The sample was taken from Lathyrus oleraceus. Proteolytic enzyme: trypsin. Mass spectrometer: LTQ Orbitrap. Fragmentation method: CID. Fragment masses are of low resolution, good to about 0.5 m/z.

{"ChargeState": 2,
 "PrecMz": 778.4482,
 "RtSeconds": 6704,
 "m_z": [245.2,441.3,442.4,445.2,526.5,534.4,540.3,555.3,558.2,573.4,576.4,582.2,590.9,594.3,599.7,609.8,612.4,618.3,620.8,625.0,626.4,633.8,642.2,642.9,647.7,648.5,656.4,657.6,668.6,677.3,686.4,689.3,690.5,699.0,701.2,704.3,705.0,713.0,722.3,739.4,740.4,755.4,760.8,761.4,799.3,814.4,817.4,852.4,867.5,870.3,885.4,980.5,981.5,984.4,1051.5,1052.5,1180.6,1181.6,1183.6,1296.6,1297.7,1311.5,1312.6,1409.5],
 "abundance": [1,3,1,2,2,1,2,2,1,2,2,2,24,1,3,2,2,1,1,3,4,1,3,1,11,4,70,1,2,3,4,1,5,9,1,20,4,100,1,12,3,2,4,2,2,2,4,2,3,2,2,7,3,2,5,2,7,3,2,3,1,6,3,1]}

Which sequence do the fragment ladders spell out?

With a charge of 2+, the precursor at m/z 778.4482 amounts to 1554.882 Da as a neutral molecule.

The y series goes from the C-terminus, and its starting value is water plus a proton (19.018):
y? 576.4: +557.4 = an unresolved gap
y? 689.3: +112.9 = L/I
y? 817.4: +128.1 = K/Q
Remaining mass between the last y ion and MH+: 738.5 = an unresolved gap

Here is the b series, read from the N-terminus and starting from a proton (1.007):
b? 441.3: +440.3 = an unresolved gap
b? 555.3: +114.0 = N
b? 626.4: +71.1 = A
b? 739.4: +113.0 = L/I
b? 867.5: +128.1 = K/Q
b? 980.5: +113.0 = L/I
b? 1051.5: +71.0 = A
b? 1180.6: +129.1 = E
b? 1311.5: +130.9 = M
Step from the last b ion to MH+ less water: 226.4 = a gap, perhaps E + P, or L/I + L/I

Reading, N- to C-terminus: <gap 440.3>NAL(K/Q)LAEM<gap 226.4> (unresolved stretches are given as masses). L is written for L/I.

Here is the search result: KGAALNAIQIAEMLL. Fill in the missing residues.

440.3 = KGAAL (calculated 440.275)
226.4 = LL (calculated 226.168)
Peptide mass: 1554.880 Da (calculated).

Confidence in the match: 99%
Matched peaks:
* 576.4 = y5+
* 689.3 = y6+
* 817.4 = y7+
* 441.3 = b5+
* 555.3 = b6+
* 626.4 = b7+
* 739.4 = b8+
* 867.5 = b9+
* 980.5 = b10+
* 1051.5 = b11+
* 1180.6 = b12+
* 590.9 = b12++
* 1311.5 = b13+
* 656.4 = b13++
* 713.0 = b14++
* 799.3 = y7-H2O+
* 647.7 = b13-NH3++ or b13-H2O++
* 704.3 = b14-NH3++ or b14-H2O++
* 740.4 = b8+ iso1
* 981.5 = b10+ iso1
* 1052.5 = b11+ iso1
* 1181.6 = b12+ iso1
* 1312.6 = b13+ iso1